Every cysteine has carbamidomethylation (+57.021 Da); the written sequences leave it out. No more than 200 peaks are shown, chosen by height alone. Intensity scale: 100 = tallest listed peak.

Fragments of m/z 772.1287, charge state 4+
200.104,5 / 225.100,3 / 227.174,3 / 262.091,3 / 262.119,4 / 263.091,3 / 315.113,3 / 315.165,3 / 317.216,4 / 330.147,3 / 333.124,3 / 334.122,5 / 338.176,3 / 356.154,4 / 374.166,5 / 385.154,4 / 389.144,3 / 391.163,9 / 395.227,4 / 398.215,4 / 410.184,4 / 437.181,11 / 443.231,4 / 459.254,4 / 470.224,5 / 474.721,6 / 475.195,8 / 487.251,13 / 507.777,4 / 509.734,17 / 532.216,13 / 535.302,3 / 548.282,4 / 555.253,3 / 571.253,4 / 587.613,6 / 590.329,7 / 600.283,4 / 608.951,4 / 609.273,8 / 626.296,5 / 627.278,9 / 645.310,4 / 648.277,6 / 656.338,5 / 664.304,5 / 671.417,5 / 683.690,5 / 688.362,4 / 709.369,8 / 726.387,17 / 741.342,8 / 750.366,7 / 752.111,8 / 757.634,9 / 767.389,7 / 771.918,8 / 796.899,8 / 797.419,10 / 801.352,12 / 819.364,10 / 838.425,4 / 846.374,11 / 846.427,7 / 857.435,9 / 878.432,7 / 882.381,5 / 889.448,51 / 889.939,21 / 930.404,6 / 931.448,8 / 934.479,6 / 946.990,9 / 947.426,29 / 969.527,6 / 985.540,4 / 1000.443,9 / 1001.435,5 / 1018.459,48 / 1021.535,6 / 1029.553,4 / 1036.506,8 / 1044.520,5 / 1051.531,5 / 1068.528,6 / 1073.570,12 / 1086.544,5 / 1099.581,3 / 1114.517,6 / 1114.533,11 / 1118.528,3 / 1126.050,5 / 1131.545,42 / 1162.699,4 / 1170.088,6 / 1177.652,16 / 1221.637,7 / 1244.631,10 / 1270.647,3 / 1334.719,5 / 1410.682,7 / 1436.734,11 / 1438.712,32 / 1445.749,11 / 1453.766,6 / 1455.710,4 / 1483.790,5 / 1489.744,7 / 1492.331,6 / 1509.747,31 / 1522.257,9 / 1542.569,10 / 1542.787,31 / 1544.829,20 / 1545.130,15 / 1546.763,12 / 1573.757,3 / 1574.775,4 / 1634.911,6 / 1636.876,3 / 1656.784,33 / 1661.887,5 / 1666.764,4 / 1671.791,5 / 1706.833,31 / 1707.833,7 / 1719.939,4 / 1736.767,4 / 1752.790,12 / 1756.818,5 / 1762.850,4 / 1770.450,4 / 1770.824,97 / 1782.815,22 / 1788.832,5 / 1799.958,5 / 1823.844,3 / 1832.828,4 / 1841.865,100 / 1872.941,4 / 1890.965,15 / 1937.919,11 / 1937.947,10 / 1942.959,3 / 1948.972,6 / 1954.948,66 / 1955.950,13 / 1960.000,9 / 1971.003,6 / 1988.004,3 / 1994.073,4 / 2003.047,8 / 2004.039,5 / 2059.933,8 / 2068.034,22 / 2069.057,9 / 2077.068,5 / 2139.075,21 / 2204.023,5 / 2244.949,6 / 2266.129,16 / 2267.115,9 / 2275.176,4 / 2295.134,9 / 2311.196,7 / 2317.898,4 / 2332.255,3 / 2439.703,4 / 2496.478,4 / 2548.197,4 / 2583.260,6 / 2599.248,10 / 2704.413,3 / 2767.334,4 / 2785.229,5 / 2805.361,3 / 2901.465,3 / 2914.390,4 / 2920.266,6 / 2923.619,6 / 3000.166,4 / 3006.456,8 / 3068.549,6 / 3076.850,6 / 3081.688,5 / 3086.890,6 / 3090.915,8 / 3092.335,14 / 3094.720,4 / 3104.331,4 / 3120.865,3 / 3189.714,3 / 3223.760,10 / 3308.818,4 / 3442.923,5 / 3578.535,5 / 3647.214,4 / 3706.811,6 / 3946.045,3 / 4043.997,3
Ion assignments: 1841.865 (y17); 1770.824 (y16); 1954.948 (y18); 889.448 (y8); 1018.459 (b10); 1131.545 (b11); 1656.784 (y15); 1438.712 (y13); 1509.747 (y14); 1706.833 (y16-CH4SO); 947.426 (b9); 2068.034 (y19); 2139.075 (y20); 726.387 (y7); 487.251 (b5); 1955.950 (y18 iso1); 801.352 (b8-H2O); 1073.570 (y10); 437.181 (internal AAM(+15.99)F); 1937.919 (y18-NH3); 1445.749 (y14-CH4SO); 2599.248 (y24); 1244.631 (b12); 819.364 (b8); 1000.443 (b10-H2O); 475.195 (internal SNIC); 1707.833 (y16-CH4SO iso1); 1114.517 (b11-NH3); 930.404 (b9-NH3); 374.166 (b4); 2004.039 (y19-CH4SO); 200.104 (internal AQ); 470.224 (b5-NH3); 459.254 (a5); 317.216 (y3); 356.154 (b4-H2O); 227.174 (internal LL); 315.165 (internal SNI); 1823.844 (y17-H2O); 315.113 (internal CTA-H2O); 333.124 (internal CTA)
Ranked matches: {"ATSNICTAQALLANM(+15.99)AAM(+15.99)FAIYHGSQGLK": "confident, 99%"}
PTMs: oxidation on M15 and oxidation on M18
Formula: C132H213N37O42S3
Monoisotopic mass: 3084.4831 Da
Precursor error: +0.8 ppm
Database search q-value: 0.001
Protein match: Glycine dehydrogenase (decarboxylating), mitochondrial (Gldc, Q91W43)
Taxon: Mus musculus
Measured neutral mass: 3084.486 Da
Order not fixed by the main ion series: A1-N4, C6-A8, A17-F19, A20-I21, H23-Q26, G27-K29

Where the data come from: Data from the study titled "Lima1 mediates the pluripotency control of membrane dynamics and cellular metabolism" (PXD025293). Taxonomy: Mus musculus. Sample details: treatment: proximity-dependent biotinylation of Lima1 interactors; extract: anti-biotin antibody enrichment of biotinylated peptides. Proteins were digested with trypsin. The spectra were recorded on timsTOF Pro. Peaks come from MaxQuant's processed lists, in which most multiply charged fragments are given as 1+.